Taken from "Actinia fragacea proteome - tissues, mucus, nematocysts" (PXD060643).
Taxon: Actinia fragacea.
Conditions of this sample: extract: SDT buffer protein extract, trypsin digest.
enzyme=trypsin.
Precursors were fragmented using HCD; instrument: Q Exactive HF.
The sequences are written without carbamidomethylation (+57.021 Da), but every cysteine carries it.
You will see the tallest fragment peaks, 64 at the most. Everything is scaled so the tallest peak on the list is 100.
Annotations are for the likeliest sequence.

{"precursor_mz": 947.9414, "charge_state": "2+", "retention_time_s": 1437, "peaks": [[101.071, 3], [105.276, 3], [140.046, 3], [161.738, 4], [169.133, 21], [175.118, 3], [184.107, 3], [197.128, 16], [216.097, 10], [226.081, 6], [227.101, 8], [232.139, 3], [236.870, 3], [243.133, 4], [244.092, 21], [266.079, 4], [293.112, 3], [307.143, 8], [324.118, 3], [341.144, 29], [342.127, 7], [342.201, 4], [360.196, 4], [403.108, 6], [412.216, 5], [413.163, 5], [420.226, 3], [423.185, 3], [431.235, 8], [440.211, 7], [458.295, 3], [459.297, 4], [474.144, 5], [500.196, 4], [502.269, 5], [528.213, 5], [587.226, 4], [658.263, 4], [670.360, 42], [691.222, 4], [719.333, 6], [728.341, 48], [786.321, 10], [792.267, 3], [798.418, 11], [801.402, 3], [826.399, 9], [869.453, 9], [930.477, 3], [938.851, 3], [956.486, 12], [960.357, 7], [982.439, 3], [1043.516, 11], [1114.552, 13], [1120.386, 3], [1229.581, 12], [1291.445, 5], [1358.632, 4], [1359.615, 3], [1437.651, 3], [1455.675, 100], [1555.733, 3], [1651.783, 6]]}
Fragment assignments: y1 = 175.118, y2 = 232.139, y3 = 360.196, y4 = 431.235, y5 = 502.269, y7 = 670.360, y8 = 798.418, y9 = 869.453, y10 = 956.486, y11 = 1043.516, y12 = 1114.552, y13 = 1229.581, y14 = 1358.632, y15 = 1455.675, y15²⁺ = 728.341, y17 = 1651.783, y17²⁺ = 826.399, b2 = 244.092, b3 = 341.144, b4 = 440.211, y15-H2O²⁺ = 719.333, b2-H2O = 226.081, b3-NH3 = 324.118, b4-NH3 = 423.185, a2 = 216.097, a4 = 412.216, PV-CO internal = 169.133, PV internal = 197.128, EP internal = 227.101, PED internal = 342.127, PEDA internal = 413.163, PEDAS internal = 500.196, PEDASS internal = 587.226, imm Q = 101.071
Proposed peptide: NEPVPEDASSAQPAAAQGR
Estimated probability: 0.99
Also possible: n/a
Formula: C77H123N25O31; Calculated monoisotopic mass: 1893.8817 Da; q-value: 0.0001; Measured neutral mass: 1893.868 Da; Residues the ladder does not order: N1-E2, P13-A14